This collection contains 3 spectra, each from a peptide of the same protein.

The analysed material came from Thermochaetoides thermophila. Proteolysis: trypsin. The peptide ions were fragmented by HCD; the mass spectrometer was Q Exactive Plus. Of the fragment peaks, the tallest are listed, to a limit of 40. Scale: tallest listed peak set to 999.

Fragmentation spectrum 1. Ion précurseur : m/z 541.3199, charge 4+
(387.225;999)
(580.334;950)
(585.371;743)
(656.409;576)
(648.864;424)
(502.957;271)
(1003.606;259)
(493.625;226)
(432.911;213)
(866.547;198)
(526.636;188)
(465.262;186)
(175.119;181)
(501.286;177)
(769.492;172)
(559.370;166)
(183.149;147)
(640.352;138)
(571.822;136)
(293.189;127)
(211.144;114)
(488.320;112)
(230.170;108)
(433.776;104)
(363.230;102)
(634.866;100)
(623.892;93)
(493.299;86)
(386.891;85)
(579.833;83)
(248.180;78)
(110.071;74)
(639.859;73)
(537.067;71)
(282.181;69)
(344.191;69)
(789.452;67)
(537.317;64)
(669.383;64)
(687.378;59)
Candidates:
1. (+229.16)-RWDK(+229.16)DHPLAPTIVR - high
Assigned peaks: {"imm H": 110.071, "y1": 175.119, "internal PL-CO": 183.149, "internal PL": 211.144, "cleaved tag": 230.170, "internal PLA": 282.181, "y5(2+)": 293.189, "b3(2+)": 344.191, "b5(3+)": 387.225, "b6(3+)": 432.911, "y8(2+)": 433.776, "b7(3+)": 465.262, "y4": 488.320, "y9-H2O(2+)": 493.299, "b8(3+)": 502.957, "b9(3+)": 526.636, "precursor-NH3(4+)": 537.067, "precursor-NH3(4+) iso1": 537.317, "b5-NH3(2+)": 571.822, "b5(2+)": 580.334, "y5": 585.371, "b6-H2O(2+)": 639.859, "b6-NH3(2+)": 640.352, "b6(2+)": 648.864, "y6": 656.409, "b3": 687.378, "y7": 769.492, "b9(2+)": 789.452, "y8": 866.547, "y9": 1003.606}

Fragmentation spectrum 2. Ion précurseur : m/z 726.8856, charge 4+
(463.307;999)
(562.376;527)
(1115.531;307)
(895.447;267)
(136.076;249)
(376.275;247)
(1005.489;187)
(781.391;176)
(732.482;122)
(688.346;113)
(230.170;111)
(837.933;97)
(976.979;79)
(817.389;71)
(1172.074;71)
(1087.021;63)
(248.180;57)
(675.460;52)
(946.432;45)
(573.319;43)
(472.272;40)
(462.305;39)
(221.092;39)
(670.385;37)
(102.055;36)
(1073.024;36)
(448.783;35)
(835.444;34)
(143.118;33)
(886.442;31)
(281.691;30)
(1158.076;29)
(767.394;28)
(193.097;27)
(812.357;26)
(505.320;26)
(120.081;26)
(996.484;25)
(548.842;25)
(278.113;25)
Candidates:
1. (+229.16)-NQTDEEEEK(+229.16)IDYGYGLVSK(+229.16) - fairly high
Assigned peaks: {"imm E": 102.055, "imm Y": 136.076, "internal YG-CO": 193.097, "internal YG": 221.092, "cleaved tag": 230.170, "internal GYG": 278.113, "y3(2+)": 281.691, "y1": 376.275, "y2": 463.307, "b2": 472.272, "y3": 562.376, "b3": 573.319, "y4": 675.460, "b4": 688.346, "y5": 732.482, "b9(2+)": 781.391, "b5": 817.389, "b10(2+)": 837.933, "b11-H2O(2+)": 886.442, "b11(2+)": 895.447, "b6": 946.432, "b12(2+)": 976.979, "b13-H2O(2+)": 996.484, "b13(2+)": 1005.489, "b14(2+)": 1087.021, "b15(2+)": 1115.531, "b16(2+)": 1172.074}

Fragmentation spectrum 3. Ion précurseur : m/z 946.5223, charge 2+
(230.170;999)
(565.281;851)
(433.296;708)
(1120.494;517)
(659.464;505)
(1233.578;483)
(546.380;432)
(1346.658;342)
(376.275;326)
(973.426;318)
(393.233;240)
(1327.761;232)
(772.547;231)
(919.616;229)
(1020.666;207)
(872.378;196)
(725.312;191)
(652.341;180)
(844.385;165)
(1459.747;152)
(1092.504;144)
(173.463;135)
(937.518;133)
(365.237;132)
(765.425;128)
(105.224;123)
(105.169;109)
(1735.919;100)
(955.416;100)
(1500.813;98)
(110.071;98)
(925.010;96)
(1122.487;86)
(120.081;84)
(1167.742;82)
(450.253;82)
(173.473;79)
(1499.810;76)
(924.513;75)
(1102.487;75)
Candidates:
1. (+229.16)-YGDC(+57.02)FTFILLGK(+229.16) - high
Assigned peaks: {"imm F": 120.081, "cleaved tag": 230.170, "a1": 365.237, "y1": 376.275, "b1": 393.233, "y2": 433.296, "b2": 450.253, "y3": 546.380, "b3": 565.281, "y4": 659.464, "b4": 725.312, "y5": 772.547, "a5": 844.385, "b5": 872.378, "y6": 919.616, "precursor-H2O(2+)": 937.518, "b6-H2O": 955.416, "b6": 973.426, "y7": 1020.666, "a7": 1092.504, "b7-H2O": 1102.487, "b7": 1120.494, "b8": 1233.578, "y9": 1327.761, "b9": 1346.658, "b10": 1459.747, "y11": 1499.810, "y11 iso1": 1500.813}

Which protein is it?
Uncharacterized protein (CTHT_0058120, G0SCR1, Chaetomium thermophilum).

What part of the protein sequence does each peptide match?
YGDCFTFILLGK (149-160), RWDKDHPLAPTIVR (488-501), NQTDEEEEKIDYGYGLVSK (502-520).

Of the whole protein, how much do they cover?
The covered part amounts to 45 of 594 residues (8%).